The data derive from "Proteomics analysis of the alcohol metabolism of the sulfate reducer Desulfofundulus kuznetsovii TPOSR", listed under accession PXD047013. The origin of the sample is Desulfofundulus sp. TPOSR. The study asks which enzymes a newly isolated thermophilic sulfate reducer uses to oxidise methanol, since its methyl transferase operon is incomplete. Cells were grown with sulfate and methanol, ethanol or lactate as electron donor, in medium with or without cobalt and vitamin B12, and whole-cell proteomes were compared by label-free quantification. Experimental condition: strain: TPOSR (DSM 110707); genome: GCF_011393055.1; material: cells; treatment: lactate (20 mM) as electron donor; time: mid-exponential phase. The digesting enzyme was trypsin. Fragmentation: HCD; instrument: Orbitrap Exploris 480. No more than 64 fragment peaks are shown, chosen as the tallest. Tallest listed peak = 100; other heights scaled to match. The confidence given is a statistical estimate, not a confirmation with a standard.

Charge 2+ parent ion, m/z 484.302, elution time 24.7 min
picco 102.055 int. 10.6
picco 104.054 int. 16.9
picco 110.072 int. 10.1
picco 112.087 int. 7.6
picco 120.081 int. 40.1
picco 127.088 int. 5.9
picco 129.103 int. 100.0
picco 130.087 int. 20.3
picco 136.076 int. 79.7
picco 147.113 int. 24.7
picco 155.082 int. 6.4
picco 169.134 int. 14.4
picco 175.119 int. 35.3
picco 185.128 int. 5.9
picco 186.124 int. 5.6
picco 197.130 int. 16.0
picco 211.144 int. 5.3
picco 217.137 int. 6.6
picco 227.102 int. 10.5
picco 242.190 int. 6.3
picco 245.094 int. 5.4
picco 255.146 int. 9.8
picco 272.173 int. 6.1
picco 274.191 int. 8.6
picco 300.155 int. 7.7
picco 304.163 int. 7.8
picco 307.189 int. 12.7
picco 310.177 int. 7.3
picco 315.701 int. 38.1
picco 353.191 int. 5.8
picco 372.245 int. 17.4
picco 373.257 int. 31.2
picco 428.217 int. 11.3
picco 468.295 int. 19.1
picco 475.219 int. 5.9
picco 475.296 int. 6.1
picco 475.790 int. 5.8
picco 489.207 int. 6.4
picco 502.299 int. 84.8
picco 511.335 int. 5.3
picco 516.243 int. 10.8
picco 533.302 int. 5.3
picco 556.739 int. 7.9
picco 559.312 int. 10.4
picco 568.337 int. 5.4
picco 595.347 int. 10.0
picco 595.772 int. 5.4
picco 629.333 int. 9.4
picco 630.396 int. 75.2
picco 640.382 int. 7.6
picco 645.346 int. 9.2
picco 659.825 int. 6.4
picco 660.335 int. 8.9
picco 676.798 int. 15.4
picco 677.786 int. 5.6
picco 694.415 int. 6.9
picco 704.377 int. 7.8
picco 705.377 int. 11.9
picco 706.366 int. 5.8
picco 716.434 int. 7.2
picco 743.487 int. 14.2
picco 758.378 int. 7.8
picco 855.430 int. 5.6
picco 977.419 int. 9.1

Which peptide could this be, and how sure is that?
(pyro)-QIIKEVVR
Conf.: high

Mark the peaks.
[(175.12, "y1"), (274.19, "y2"), (373.26, "y3"), (502.30, "y4"), (630.40, "y5"), (315.70, "y5++"), (743.49, "y6"), (372.25, "y6++"), (595.35, "b5"), (694.42, "b6"), (307.19, "y5-NH3++"), (197.13, "a2"), (475.30, "parent-H2O++"), (475.79, "parent-NH3++"), (102.06, "imm E"), (112.09, "imm R-NH3")]

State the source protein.
Electron transfer flavoprotein subunit alpha/FixB family protein (GFC01_17520, A0A6N7IWT0, Desulfofundulus thermobenzoicus), residues 188 to 195.

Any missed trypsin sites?
No cut occurred after K4, so the count is 1.

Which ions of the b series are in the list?
b5 and b6.